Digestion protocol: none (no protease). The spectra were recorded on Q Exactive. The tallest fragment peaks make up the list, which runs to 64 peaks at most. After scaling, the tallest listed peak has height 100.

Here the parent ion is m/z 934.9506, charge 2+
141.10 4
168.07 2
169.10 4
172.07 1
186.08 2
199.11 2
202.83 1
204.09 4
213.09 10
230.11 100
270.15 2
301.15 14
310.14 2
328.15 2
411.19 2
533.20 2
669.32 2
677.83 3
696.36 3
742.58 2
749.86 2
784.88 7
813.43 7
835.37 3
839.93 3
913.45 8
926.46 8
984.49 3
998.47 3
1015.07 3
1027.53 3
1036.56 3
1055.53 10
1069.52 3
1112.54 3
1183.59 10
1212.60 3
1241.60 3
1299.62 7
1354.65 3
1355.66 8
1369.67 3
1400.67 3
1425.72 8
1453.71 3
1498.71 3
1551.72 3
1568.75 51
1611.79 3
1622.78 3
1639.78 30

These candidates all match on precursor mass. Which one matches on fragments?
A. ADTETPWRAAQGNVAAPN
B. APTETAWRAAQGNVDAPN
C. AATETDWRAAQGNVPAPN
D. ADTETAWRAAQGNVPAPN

Option: B; peptide: APTETAWRAAQGNVDAPN. Matched fragment ions of the b and y series: 5 for A, 16 for B, 5 for C and 5 for D.

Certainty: almost certain
Interpreted peaks:
a2 141.10
b2 169.10
internal-GN 172.07
internal-PT 199.11
y2-17 213.09
y2 230.11
b3 270.15
y3 301.15
internal-PTE-18 310.14
internal-PTE 328.15
b13-17^2 669.32
b13^2 677.83
b15^2 784.88
b8 913.45
b9 984.49
a10 1027.53
b10 1055.53
y11 1112.54
b11 1183.59
b13 1354.65
y13 1369.67
a14 1425.72
b14 1453.71
b15-17 1551.72
b15 1568.75
a16 1611.79
b16 1639.78